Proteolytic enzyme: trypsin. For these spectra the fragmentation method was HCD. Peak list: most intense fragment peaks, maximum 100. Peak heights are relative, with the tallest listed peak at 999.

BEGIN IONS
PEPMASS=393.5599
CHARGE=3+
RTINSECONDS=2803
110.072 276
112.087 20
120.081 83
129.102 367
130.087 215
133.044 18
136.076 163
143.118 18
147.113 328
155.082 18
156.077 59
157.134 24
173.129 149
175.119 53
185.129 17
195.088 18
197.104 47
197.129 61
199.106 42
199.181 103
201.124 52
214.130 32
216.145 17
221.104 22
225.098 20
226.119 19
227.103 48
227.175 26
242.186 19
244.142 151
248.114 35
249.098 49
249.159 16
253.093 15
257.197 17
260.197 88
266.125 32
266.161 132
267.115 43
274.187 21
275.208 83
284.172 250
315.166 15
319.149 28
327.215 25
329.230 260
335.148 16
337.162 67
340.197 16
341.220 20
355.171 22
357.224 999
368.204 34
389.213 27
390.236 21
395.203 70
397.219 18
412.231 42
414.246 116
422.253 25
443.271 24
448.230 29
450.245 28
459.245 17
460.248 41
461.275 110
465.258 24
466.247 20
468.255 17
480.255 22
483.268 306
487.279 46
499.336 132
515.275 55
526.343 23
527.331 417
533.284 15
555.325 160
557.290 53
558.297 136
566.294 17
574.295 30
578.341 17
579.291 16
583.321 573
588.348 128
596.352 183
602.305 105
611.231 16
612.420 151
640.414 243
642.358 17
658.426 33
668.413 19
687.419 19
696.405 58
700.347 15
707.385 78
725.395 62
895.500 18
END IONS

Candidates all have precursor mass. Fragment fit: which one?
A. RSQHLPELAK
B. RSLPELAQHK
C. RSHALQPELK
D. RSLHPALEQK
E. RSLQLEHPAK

(B)

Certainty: 99%
Fragment matches: {"imm H": 110.072, "imm R-NH3": 112.087, "y1-H2O": 129.102, "y1-NH3": 130.087, "y1": 147.113, "internal-LA-CO": 157.134, "internal-SL-CO": 173.129, "internal-LA": 185.129, "internal-PE-CO": 199.106, "internal-SL": 201.124, "a2": 216.145, "internal-PE": 227.103, "b2": 244.142, "internal-QH": 266.125, "y2-H2O": 266.161, "y2": 284.172, "a3": 329.230, "internal-AQH": 337.162, "b3-NH3": 340.197, "b3": 357.224, "y3-NH3": 395.203, "y3": 412.231, "internal-LAQH": 450.245, "y4-H2O": 465.258, "y4": 483.268, "a5": 555.325, "b5-NH3": 566.294, "b5": 583.321, "y5": 596.352, "a6": 668.413, "b6": 696.405, "y6-H2O": 707.385, "y6": 725.395, "b8": 895.500}